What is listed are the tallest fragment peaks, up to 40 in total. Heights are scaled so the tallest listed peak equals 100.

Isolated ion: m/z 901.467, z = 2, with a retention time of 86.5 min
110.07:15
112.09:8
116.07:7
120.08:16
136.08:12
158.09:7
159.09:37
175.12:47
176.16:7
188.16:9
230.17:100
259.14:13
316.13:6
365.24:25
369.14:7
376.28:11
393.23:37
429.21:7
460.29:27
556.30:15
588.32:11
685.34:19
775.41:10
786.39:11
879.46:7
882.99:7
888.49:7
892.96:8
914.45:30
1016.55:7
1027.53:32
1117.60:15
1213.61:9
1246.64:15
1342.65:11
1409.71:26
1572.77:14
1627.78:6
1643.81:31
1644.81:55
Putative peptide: [TMT6plex]-YYETQLWELATR
Reliability: confident
Close rivals: none found
Molecular formula: C81[13C]4H125N18[15N]O24 | Calculated mass: 1800.9249 Da | Explained intensity: 73% | Order not fixed by the main ion series: L9-T11
Fragment matches: 175.12 = y1, 460.29 = y4, 775.41 = y6, 888.49 = y7, 1016.55 = y8, 1117.60 = y9, 1246.64 = y10, 1409.71 = y11, 393.23 = b1, 556.30 = b2, 685.34 = b3, 786.39 = b4, 914.45 = b5, 1027.53 = b6, 1213.61 = b7, 1342.65 = b8, 158.09 = y1-NH3, 259.14 = y2-NH3, 365.24 = a1, 892.96 = prec-NH3(2+), 316.13 = WE internal, 429.21 = LWE internal, 112.09 = R-NH3 immonium, 136.08 = Y immonium, 159.09 = W immonium, 230.17 = whole tag

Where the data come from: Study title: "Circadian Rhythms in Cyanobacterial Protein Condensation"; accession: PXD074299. The origin of the sample is Synechococcus elongatus PCC 7942 = FACHB-805. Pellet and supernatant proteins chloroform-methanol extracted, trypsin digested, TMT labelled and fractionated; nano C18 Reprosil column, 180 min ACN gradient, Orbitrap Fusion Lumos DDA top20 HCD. The sample: strain: PCC 7942; time: dawn; extract: soluble supernatant fraction. Protein cleavage by trypsin. Spectra from Orbitrap Fusion Lumos, fragmentation method HCD.